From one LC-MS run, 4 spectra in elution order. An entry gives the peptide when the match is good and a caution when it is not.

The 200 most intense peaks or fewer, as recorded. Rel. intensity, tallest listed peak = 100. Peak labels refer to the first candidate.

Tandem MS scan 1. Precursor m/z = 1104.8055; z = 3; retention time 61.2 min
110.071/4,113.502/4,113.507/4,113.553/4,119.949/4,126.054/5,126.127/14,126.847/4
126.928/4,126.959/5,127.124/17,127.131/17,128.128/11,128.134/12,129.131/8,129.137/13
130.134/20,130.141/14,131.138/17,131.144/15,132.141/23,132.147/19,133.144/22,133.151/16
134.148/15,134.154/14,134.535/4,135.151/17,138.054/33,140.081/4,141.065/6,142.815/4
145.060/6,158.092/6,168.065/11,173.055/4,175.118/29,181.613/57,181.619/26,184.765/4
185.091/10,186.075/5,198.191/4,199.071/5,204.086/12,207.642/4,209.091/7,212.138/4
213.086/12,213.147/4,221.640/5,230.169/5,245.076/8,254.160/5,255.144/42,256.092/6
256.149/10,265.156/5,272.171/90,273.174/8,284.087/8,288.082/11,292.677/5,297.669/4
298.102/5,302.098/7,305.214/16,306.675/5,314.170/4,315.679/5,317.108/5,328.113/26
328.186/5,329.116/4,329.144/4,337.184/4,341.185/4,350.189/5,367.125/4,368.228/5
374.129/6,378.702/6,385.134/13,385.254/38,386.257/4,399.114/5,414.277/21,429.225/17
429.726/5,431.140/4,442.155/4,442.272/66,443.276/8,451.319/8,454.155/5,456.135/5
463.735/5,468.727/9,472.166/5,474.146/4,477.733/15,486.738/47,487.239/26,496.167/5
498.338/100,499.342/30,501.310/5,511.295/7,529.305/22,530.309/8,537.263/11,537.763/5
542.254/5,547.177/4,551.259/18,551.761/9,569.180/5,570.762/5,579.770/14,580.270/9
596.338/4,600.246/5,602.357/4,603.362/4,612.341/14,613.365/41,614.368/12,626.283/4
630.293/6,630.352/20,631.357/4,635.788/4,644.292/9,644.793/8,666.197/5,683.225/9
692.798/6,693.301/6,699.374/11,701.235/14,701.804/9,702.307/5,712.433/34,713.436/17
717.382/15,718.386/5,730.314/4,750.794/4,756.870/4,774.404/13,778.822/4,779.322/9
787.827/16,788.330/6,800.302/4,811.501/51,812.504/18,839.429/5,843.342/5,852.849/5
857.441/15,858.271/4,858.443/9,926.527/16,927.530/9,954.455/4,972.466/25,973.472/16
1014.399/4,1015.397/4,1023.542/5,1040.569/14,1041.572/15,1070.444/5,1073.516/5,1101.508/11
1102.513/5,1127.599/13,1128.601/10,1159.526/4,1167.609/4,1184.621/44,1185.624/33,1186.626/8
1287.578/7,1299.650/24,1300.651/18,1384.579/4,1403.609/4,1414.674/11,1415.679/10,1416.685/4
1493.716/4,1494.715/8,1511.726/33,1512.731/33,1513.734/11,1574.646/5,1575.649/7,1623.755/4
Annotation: y1 175.118, y2 272.171, y3 385.254, y4 498.338, y5 613.365, y6 712.433, y7 811.501, y8 926.527, y9 1040.569, y10 1127.599, y11 1184.621, y12 1299.650, y13 1414.674, y14 1511.726, b1 442.272, b1^2 221.640, b2 529.305, b2^2 265.156, b3 630.352, b3^2 315.679, b4 717.382, b5 774.404, b7 1070.444, b8^2 600.246, b11^2 750.794, y1-17 158.092, y2-18 254.160, y2-17 255.144, y3-17 368.228, y5-17 596.338, y9-17 1023.542, y14-18 1493.716, y14-17 1494.715, y15-17 1623.755, b2-18 511.295, b3-18 612.341, b3-18^2 306.675, b4-18 699.374, b4-18^2 350.189, b5-18^2 378.702, b6-98 857.441, b6-98^2 429.225, b7-98 972.466, b7-98^2 486.738, b8-98 1101.508, b8-98^2 551.259, b9-98^2 579.770, b10-98 1287.578, b10-98^2 644.292, b11-98^2 701.804, b12-98^2 730.314, b13-98 1574.646, b13-98^2 787.827, a1 414.277, a2 501.310, a3 602.357, internal SG 145.060, internal DG 173.055, internal PD-28 185.091, internal PD 213.086, internal DE 245.076, internal DEG-18 284.087, internal DGD 288.082, internal DEG 302.098, internal DVV 314.170, internal SND 317.108, internal PDD 328.113, internal VDL 328.186, internal NDV 329.144, internal DGSN 374.129, internal PDDG 385.134, internal DEGE 431.140, internal PDDGS 472.166, H immonium 110.071, whole tag 305.214, reporter ion 126.127, reporter ion 127.124, reporter ion 127.131, reporter ion 128.128, reporter ion 128.134, reporter ion 129.131, reporter ion 129.137, reporter ion 130.134, reporter ion 130.141, reporter ion 131.138, reporter ion 131.144, reporter ion 132.141, reporter ion 132.147, reporter ion 133.144, reporter ion 133.151, reporter ion 134.148, reporter ion 134.154, reporter ion 135.151, y2-17 13C 256.149, y2 13C 273.174, internal PDD 13C 329.116, y3 13C 386.257, b6-98^2 13C 429.726, b1 13C 443.276, b7-98^2 13C 487.239, y4 13C 499.342, b2 13C 530.309, b8-98^2 13C 551.761, b9-98^2 13C 580.270, y5 13C 614.368, b3 13C 631.357, b10-98^2 13C 644.793, b11-98^2 13C 702.307, y6 13C 713.436, b4 13C 718.386, b13-98^2 13C 788.330, y7 13C 812.504, b6-98 13C 858.443, y8 13C 927.530, b7-98 13C 973.472, y9 13C 1041.572, b8-98 13C 1102.513, y10 13C 1128.601, y11 13C 1185.624, y11 13C2 1186.626, y12 13C 1300.651, y13 13C 1415.679, y13 13C2 1416.685, y14 13C 1512.731, y14 13C2 1513.734, b13-98 13C 1575.649
Leading candidate: [TMTpro]-HSTSGT[Phospho]DEGEDGDEPDDGSNDVVDLLPR
Assignment confidence: likely, 75%
Other possibilities: [TMTpro]-HSTS[Phospho]GTDEGEDGDEPDDGSNDVVDLLPR [long shot, 25%]
Localization is not certain.
From protein: Cytoskeleton-associated protein 5 (CKAP5, Q14008)
Location: 827-854
Neutral mass: 3311.395 Da

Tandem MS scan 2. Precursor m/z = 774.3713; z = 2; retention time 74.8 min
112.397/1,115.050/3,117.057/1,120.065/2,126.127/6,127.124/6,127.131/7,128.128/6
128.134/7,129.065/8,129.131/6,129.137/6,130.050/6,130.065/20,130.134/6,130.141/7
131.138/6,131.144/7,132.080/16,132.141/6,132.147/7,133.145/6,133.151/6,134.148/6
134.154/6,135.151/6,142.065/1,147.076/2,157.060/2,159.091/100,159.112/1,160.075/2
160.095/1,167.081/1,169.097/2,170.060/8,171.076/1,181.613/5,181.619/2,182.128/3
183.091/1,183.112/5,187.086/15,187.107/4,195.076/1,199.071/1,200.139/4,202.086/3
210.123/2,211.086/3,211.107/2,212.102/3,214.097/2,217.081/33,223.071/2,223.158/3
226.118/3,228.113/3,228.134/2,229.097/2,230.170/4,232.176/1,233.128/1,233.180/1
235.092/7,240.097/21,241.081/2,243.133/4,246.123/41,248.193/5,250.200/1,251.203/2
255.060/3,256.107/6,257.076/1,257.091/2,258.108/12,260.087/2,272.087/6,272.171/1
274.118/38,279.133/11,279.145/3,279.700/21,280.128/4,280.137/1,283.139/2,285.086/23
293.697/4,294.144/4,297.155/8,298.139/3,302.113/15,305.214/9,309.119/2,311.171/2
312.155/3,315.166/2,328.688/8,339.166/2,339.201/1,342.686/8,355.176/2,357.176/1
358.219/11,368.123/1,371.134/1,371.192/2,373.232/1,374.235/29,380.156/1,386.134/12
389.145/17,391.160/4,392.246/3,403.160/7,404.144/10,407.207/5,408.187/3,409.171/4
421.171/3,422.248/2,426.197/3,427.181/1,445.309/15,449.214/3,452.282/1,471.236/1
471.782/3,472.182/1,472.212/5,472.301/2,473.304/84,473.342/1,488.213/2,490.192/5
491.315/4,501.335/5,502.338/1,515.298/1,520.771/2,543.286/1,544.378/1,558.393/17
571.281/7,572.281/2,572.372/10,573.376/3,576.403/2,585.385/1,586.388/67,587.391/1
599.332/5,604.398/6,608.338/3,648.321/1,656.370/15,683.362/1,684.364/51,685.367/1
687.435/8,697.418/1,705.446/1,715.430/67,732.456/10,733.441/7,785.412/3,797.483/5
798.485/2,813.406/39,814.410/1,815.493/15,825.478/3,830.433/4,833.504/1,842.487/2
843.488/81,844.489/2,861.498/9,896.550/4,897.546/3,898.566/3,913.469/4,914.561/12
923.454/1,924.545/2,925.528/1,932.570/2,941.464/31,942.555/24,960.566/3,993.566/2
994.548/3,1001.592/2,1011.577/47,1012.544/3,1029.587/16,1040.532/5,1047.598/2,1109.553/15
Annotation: y1 120.065, y2 235.092, y3 421.171, b1 472.212, b2 571.281, b3 684.364, b4 813.406, b5 941.464, b6 1040.532, y2-18 217.081, y3-18 403.160, y4-18 490.192, b2-98 473.304, b3-98 586.388, b4-98 715.430, b5-98 843.488, b5-18 923.454, b6-98 942.555, b7-98 1029.587, b7-18 1109.553, a2 543.286, a3 656.370, a4 785.412, a5 913.469, a6 1012.544, internal VS-28 159.112, internal VS-18 169.097, internal VS 187.107, internal QV-28 200.139, internal QV 228.134, internal EQ-18 240.097, internal IE 243.133, internal SW-28 246.123, internal SW-18 256.107, internal EQ 258.108, internal SW 274.118, internal QVS-18 297.155, internal WD 302.113, internal QVS 315.166, internal EQV-18 339.166, internal EQV 357.176, internal SWD-18 371.134, internal IEQ 371.192, internal SWD 389.145, internal VSWD 488.213, W immonium 159.091, whole tag 305.214, reporter ion 126.127, reporter ion 127.124, reporter ion 127.131, reporter ion 128.128, reporter ion 128.134, reporter ion 129.131, reporter ion 129.137, reporter ion 130.134, reporter ion 130.141, reporter ion 131.138, reporter ion 131.144, reporter ion 132.141, reporter ion 132.147, reporter ion 133.145, reporter ion 133.151, reporter ion 134.148, reporter ion 134.154, reporter ion 135.151, W immonium 13C 160.095, b2 13C 572.281, b3-98 13C 587.391, b3 13C 685.367, b4 13C 814.410, b5-98 13C 844.489
Leading candidate: [TMTpro]-S[Phospho]VIEQVSWDT
Assignment confidence: near certain, 99%
Other possibilities: n/a
Share of listed intensity explained: 62%
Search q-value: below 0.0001
From protein: Myosin phosphatase Rho-interacting protein (MPRIP, Q6WCQ1)
Location: 1016-1025
Neutral mass: 1546.728 Da

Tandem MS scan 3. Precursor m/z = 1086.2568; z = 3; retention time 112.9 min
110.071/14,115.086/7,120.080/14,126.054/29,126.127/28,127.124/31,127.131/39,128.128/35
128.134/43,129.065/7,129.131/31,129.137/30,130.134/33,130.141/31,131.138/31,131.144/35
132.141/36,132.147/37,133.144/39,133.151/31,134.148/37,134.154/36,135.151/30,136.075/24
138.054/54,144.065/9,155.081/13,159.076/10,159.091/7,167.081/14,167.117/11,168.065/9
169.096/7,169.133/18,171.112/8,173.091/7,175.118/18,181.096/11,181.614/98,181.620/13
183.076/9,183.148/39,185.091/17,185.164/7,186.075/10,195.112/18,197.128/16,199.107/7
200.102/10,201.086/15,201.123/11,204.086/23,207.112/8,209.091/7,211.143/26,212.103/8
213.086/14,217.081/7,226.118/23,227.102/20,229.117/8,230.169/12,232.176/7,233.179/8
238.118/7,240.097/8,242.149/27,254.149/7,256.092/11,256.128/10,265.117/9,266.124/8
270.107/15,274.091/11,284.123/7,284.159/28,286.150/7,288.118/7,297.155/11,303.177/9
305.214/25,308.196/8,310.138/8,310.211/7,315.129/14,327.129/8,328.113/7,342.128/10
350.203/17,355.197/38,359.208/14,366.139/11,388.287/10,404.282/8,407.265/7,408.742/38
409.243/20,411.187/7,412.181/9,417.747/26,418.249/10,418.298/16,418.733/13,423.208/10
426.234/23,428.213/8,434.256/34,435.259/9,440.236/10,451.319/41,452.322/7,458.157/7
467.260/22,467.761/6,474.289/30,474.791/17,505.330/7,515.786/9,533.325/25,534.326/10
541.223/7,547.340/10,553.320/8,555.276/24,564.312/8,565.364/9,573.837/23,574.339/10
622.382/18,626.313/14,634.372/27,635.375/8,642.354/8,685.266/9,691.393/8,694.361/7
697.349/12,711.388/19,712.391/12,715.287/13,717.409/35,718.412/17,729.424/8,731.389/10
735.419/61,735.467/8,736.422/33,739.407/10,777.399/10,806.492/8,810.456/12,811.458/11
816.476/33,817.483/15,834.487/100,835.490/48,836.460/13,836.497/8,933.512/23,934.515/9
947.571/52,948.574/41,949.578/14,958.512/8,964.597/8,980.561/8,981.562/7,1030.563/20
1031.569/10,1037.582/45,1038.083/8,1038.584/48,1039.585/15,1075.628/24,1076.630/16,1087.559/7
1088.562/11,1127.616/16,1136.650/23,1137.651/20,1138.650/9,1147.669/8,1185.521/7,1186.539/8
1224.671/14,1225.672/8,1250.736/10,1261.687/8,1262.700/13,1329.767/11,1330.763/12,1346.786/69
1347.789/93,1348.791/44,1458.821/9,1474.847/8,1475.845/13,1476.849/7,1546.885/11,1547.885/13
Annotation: y1 175.118, y2 303.177, y3 440.236, y4 553.320, y6 711.388, y7 810.456, y9 980.561, y10 1037.582, y11 1136.650, y13 1346.786, y14 1474.847, b1 434.256, b2 533.325, b3 634.372, b4 735.419, b5 834.487, b6 947.571, b7 1075.628, b9 1261.687, y2-17 286.150, y3-17 423.208, y6-17 694.361, y13-17 1329.767, b4-18 717.409, b5-18 816.476, a2 505.330, a5 806.492, internal SAE-18 270.107, internal SAE 288.118, internal AQP 297.155, internal PLV 310.211, internal QAD 315.129, internal LQAD 428.213, H immonium 110.071, Y immonium 136.075, whole tag 305.214, reporter ion 126.127, reporter ion 127.124, reporter ion 127.131, reporter ion 128.128, reporter ion 128.134, reporter ion 129.131, reporter ion 129.137, reporter ion 130.134, reporter ion 130.141, reporter ion 131.138, reporter ion 131.144, reporter ion 132.141, reporter ion 132.147, reporter ion 133.144, reporter ion 133.151, reporter ion 134.148, reporter ion 134.154, reporter ion 135.151, b1 13C 435.259, b2 13C 534.326, b3 13C 635.375, y6 13C 712.391, b4-18 13C 718.412, b4 13C 736.422, y7 13C 811.458, b5-18 13C 817.483, b5 13C 835.490, b5 13C2 836.497, b6 13C 948.574, b6 13C2 949.578, y9 13C 981.562, y10 13C 1038.584, y10 13C2 1039.585, b7 13C 1076.630, y11 13C 1137.651, y11 13C2 1138.650, y13-17 13C 1330.763, y13 13C 1347.789, y13 13C2 1348.791, y14 13C 1475.845, y14 13C2 1476.849
Leading candidate: [TMTpro]-EVTTVLQADSAEYAQPLVGGIVGTLHQR
Assignment confidence: near certain, 99%
Other possibilities: n/a
Share of listed intensity explained: 53%
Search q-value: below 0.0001
From protein: Discoidin, CUB and LCCL domain-containing protein 2 (DCBLD2, Q96PD2)
Location: 609-636
Neutral mass: 3255.749 Da

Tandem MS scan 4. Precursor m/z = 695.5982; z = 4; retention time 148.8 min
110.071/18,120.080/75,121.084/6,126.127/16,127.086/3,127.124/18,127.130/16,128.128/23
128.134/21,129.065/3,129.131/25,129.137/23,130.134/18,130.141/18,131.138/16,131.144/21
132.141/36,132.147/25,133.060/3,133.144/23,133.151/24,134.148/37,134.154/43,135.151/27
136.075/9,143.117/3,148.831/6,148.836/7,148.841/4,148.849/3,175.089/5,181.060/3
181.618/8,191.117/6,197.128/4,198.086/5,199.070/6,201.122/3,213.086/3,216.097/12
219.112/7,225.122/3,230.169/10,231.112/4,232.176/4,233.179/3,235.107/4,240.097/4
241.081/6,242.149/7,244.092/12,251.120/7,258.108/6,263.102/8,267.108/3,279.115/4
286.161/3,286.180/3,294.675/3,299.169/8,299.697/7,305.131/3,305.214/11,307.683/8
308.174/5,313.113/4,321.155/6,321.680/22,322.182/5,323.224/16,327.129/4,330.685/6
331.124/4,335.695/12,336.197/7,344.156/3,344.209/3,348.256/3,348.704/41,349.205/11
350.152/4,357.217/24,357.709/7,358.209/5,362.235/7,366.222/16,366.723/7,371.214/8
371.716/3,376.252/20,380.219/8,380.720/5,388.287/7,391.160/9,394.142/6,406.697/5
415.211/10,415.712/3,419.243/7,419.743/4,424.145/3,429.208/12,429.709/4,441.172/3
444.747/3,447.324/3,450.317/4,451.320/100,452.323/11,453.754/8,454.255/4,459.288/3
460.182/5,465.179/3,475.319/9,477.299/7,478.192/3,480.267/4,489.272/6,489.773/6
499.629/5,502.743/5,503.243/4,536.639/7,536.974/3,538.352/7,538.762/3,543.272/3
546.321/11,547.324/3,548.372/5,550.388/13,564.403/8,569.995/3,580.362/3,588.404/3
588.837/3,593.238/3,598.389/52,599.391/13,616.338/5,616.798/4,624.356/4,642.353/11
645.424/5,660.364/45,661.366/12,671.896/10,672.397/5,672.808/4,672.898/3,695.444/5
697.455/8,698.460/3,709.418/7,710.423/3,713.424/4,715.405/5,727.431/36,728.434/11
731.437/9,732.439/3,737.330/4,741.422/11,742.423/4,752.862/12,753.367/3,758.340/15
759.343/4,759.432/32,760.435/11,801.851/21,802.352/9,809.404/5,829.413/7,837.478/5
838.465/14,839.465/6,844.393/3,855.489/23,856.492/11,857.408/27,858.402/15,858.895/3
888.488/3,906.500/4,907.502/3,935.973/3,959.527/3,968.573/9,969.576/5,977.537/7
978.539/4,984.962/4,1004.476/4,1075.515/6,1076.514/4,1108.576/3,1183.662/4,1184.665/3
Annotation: y1 451.320, y2 598.389, y2^2 299.697, y3 727.431, y4 855.489, y5 968.573, y7 1183.662, b1 376.252, b2 477.299, b4 758.340, b5 857.408, b6 1004.476, b7 1075.515, y3-18 709.418, y4-18 837.478, y4-17 838.465, y4-18^2 419.243, b2-18 459.288, b3-98 546.321, b4-98 660.364, b5-98 759.432, b6-98 906.500, b7-98 977.537, b8-98 1108.576, a1 348.256, a5 829.413, internal FA-28 191.117, internal QS-18 198.086, internal QS 216.097, internal FA 219.112, internal FD-28 235.107, internal QE-18 240.097, internal QI 242.149, internal DQ 244.092, internal MF-28 251.120, internal QE 258.108, internal FD 263.102, internal MF 279.115, internal DQS-18 313.113, internal DQS 331.124, internal QSQ 344.156, internal FAM 350.152, internal FDQ 391.160, internal MFD 394.142, internal AMFD 465.179, internal FDQS 478.192, F immonium 120.080, whole tag 305.214, reporter ion 126.127, reporter ion 127.124, reporter ion 127.130, reporter ion 128.128, reporter ion 128.134, reporter ion 129.131, reporter ion 129.137, reporter ion 130.134, reporter ion 130.141, reporter ion 131.138, reporter ion 131.144, reporter ion 132.141, reporter ion 132.147, reporter ion 133.144, reporter ion 133.151, reporter ion 134.148, reporter ion 134.154, reporter ion 135.151, F immonium 13C 121.084, y4-18^2 13C 419.743, y1 13C 452.323, b3-98 13C 547.324, y2 13C 599.391, b4-98 13C 661.366, y3-18 13C 710.423, y3 13C 728.434, b4 13C 759.343, b5-98 13C 760.435, y4-17 13C 839.465, y4 13C 856.492, b6-98 13C 907.502, y5 13C 969.576, b7-98 13C 978.539, b7 13C 1076.514, y7 13C 1184.665
Leading candidate: [TMTpro]-ATS[Phospho]NVFAMFDQSQIQEFK[TMTpro]
Assignment confidence: very likely, 95%
Other possibilities: n/a
Share of listed intensity explained: 62%
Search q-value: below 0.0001
Neutral mass: 2778.364 Da

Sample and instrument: Biological source: Homo sapiens. Experimental condition: strain: RPE1; material: cells; tmt mix: wild type and Cdh1 mutant, barasertib and untreated. Proteolysis was carried out with trypsin. Fragmentation by HCD; spectra measured on Orbitrap Eclipse.